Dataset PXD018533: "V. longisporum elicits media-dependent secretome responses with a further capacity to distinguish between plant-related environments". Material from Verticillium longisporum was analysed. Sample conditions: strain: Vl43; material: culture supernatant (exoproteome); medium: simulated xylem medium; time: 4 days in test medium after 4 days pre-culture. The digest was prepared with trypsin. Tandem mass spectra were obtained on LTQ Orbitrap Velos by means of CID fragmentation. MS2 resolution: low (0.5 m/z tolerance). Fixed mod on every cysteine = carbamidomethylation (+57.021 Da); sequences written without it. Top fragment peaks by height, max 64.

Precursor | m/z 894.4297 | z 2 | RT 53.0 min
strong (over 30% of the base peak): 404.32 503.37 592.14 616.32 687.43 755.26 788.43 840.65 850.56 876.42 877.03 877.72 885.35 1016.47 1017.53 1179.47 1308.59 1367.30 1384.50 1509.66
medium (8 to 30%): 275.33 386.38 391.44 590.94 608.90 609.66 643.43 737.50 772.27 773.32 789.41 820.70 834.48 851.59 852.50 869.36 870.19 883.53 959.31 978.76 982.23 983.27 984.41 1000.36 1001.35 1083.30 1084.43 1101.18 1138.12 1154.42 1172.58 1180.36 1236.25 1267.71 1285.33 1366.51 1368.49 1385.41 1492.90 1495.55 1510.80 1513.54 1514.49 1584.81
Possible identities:
* FMSNEYDLTALVEAGK (prob. 0.99)
Modifications: none
Calculated mass: 1786.8448 Da
Precursor mass error: +0.1 ppm
Bonds covered: 11 of 15
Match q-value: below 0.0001
Precursor neutral mass: 1786.845 Da
Residues the ladder does not order: F1-M2, S3-N4, D7-L8, G15-K16
Identified fragments: 275.33 is y3, 404.32 is y4, 503.37 is y5, 592.14 is b5-NH3, 616.32 is y6, 687.43 is y7, 755.26 is b6-NH3 or y14^2, 772.27 is b6, 788.43 is y8, 789.41 is y8 isotope, 869.36 is b7-H2O, 870.19 is b7-NH3, 883.53 is y9-H2O, 885.35 is precursor-H2O^2, 982.23 is b8-H2O, 983.27 is b8-NH3, 984.41 is b8-NH3 isotope, 1000.36 is b8, 1016.47 is y10, 1017.53 is y10 isotope, 1083.30 is b9-H2O, 1154.42 is b10-H2O, 1172.58 is b10, 1179.47 is y11, 1180.36 is y11 isotope, 1308.59 is y12, 1366.51 is b12-H2O, 1384.50 is b12, 1385.41 is b12 isotope, 1495.55 is b13-H2O, 1509.66 is y14, 1510.80 is y14 isotope, 1513.54 is b13, 1514.49 is b13 isotope, 1584.81 is b14